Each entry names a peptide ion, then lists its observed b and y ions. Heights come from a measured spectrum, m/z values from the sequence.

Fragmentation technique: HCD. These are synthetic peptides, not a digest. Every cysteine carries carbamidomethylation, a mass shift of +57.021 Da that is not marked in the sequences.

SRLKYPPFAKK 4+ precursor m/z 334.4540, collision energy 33
147.113/100 (y1)
324.695/89 (b5^2)
485.319/79 (b4)
373.221/60 (b6^2)
244.140/56 (b2)
590.366/56 (y5)
275.208/46 (y2)
346.245/45 (y3)
493.313/39 (y4)
344.213/27 (y6^2)
357.224/18 (b3)
295.687/15 (y5^2)
648.383/9 (b5)
687.419/9 (y6)
421.748/7 (b7^2)
243.163/6 (b4^2)
745.436/6 (b6)

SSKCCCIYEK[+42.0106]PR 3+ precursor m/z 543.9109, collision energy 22
734.383/100 (y5)
571.320/50 (y4)
448.675/30 (b7^2)
367.695/26 (y5^2)
392.133/23 (b6^2)
896.342/21 (b7)
728.331/19 (y10^2)
783.258/19 (b6)
442.277/16 (y3)
530.206/13 (b8^2)
272.172/12 (y2)
847.467/10 (y6)
771.847/6 (y11^2)
594.728/5 (b9^2)
679.781/5 (b10^2)
175.071/4 (b2)
424.237/4 (y6^2)
623.228/4 (b5)
504.253/3 (y7^2)
664.283/3 (y9^2)
286.164/2 (y4^2)
1059.406/2 (b8)

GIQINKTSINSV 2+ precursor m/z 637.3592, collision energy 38
299.171/100 (b3)
205.118/70 (y2)
171.113/58 (b2)
118.086/22 (y1)
526.298/17 (b5)
862.463/17 (y8)
319.161/14 (y3)
412.255/13 (b4)
748.420/10 (y7)
842.473/10 (b8)
755.441/9 (b7)
975.547/9 (y9)
620.325/4 (y6)
955.557/4 (b9)
432.245/2 (y4)
1103.605/1 (y10)

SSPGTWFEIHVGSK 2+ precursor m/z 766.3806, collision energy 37
527.294/100 (y5)
916.489/97 (y8)
291.166/69 (y3)
390.235/64 (y4)
769.420/50 (y7)
640.378/48 (y6)
1102.568/41 (y9)
1260.637/30 (y11)
147.113/19 (y1)
175.071/13 (b2)
1203.616/13 (y10)
234.145/12 (y2)
679.349/12 (y12^2)
1357.690/6 (y12)
602.311/5 (y10^2)
630.822/3 (y11^2)
551.788/2 (y9^2)
329.146/1 (b4)

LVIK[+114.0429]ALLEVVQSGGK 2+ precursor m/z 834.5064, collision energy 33
1100.631/100 (y11)
916.510/70 (y9)
1029.594/56 (y10)
213.160/47 (b2)
728.430/38 (y13^2)
671.888/35 (y12^2)
476.246/30 (y5)
575.315/29 (y6)
803.426/29 (y8)
1342.769/25 (y12)
348.188/24 (y4)
674.383/24 (y7)
147.113/16 (y1)
568.382/16 (b4)
261.156/13 (y3)

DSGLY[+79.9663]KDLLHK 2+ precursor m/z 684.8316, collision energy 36
284.172/100 (y2)
147.113/75 (y1)
583.802/49 (y9^2)
996.491/42 (y7)
260.088/41 (b3)
510.340/34 (y4)
753.462/32 (y6)
625.367/31 (y5)
859.323/29 (b7)
972.407/28 (b8)
627.318/26 (y10^2)
555.291/25 (y8^2)
397.256/22 (y3)
1085.491/22 (b9)
373.172/20 (b4)
498.749/19 (y7^2)
616.201/16 (b5)
203.066/14 (b2)
744.296/13 (b6)
611.779/12 (b10^2)
313.187/10 (y5^2)
1166.597/9 (y9)
1222.550/8 (b10)
1109.575/7 (y8)

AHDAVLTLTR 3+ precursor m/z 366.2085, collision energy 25
490.298/100 (y4)
494.236/79 (b5)
395.167/56 (b4)
389.251/55 (y3)
276.167/40 (y2)
209.103/21 (b2)
324.130/21 (b3)
607.320/16 (b6)
175.119/14 (y1)
603.382/14 (y5)
245.653/5 (y4^2)
195.129/3 (y3^2)
708.367/2 (b7)
302.195/1 (y5^2)
354.687/1 (b7^2)

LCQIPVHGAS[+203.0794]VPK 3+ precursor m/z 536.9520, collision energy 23
668.367/100 (y11^2)
704.383/74 (y5)
748.382/66 (y12^2)
274.122/59 (b2)
547.796/49 (y9^2)
402.181/25 (b3)
604.338/24 (y10^2)
515.265/18 (b4)
1094.584/15 (y9)
244.166/12 (y2)
449.735/10 (y7^2)
761.404/9 (y6)
424.726/3 (b7^2)

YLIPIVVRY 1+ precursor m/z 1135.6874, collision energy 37
972.624/100 (y8)
277.155/55 (b2)
487.292/18 (b4)
746.456/15 (y6)
390.239/11 (b3)
338.182/6 (y2)
954.614/6 (b8)
437.251/5 (y3)
536.319/5 (y4)
600.376/5 (b5)
859.540/3 (y7)
182.081/1 (y1)

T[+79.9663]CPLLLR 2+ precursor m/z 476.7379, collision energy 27
611.424/100 (y5)
306.216/19 (y5^2)
771.455/17 (y6)
514.371/15 (y4)
386.231/14 (y6^2)
401.287/9 (y3)
288.203/6 (y2)
175.119/4 (y1)
342.052/1 (b2)

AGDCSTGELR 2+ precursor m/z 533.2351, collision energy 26
662.347/100 (y6)
575.315/59 (y5)
474.267/43 (y4)
822.377/42 (y7)
411.692/31 (y7^2)
244.093/30 (b3)
288.203/22 (y2)
469.206/18 (y8^2)
175.119/17 (y1)
497.717/17 (y9^2)
404.123/16 (b4)
937.404/15 (y8)
129.066/12 (b2)
994.426/7 (y9)
491.155/6 (b5)
417.246/3 (y3)
592.203/3 (b6)